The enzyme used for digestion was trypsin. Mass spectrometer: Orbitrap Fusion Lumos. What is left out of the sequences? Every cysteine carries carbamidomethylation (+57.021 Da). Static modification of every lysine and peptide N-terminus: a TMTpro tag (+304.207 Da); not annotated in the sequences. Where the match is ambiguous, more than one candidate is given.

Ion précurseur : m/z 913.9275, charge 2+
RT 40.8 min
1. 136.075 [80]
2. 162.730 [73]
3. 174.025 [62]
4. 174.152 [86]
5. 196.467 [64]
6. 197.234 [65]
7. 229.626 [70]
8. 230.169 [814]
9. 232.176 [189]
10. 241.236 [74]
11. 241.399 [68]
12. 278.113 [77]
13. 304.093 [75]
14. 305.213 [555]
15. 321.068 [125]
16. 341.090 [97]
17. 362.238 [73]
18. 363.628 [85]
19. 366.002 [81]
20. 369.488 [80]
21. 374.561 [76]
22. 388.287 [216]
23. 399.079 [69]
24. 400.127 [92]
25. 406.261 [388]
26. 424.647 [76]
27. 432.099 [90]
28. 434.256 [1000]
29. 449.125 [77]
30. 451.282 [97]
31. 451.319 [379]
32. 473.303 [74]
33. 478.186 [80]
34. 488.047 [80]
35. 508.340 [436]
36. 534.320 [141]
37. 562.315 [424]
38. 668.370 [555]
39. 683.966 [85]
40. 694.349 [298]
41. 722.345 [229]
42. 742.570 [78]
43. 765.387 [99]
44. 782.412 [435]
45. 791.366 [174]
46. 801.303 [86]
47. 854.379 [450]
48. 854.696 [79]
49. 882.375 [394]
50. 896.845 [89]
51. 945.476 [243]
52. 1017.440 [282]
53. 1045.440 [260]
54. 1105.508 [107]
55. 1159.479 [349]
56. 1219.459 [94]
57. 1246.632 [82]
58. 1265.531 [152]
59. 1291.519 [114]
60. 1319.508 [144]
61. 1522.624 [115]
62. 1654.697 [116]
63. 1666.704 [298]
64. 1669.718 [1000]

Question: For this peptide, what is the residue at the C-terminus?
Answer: Lysine, K.

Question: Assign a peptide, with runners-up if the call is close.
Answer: EQCCYNCGK
Match confidence: 99%

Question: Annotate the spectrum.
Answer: 451.319 [y1] | 508.340 [y2] | 668.370 [y3] | 782.412 [y4] | 945.476 [y5] | 1105.508 [y6] | 1265.531 [y7] | 434.256 [b1] | 562.315 [b2] | 722.345 [b3] | 882.375 [b4] | 1045.440 [b5] | 1159.479 [b6] | 1319.508 [b7] | 765.387 [y4-17] | 406.261 [a1] | 534.320 [a2] | 694.349 [a3] | 854.379 [a4] | 1017.440 [a5] | 1291.519 [a7] | 278.113 [int(YN)] | 321.068 [int(CC)] | 449.125 [int(QCC)] | 136.075 [imm. Y] | 305.213 [whole tag]

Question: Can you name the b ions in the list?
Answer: b1, b2, b3, b4, b5, b6 and b7.

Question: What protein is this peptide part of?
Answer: CCHC-type zinc finger nucleic acid binding protein (Cnbp, P53996), residues 96 to 104.

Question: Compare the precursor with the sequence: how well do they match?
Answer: The expected m/z is 913.9276, making the error -0.1 ppm.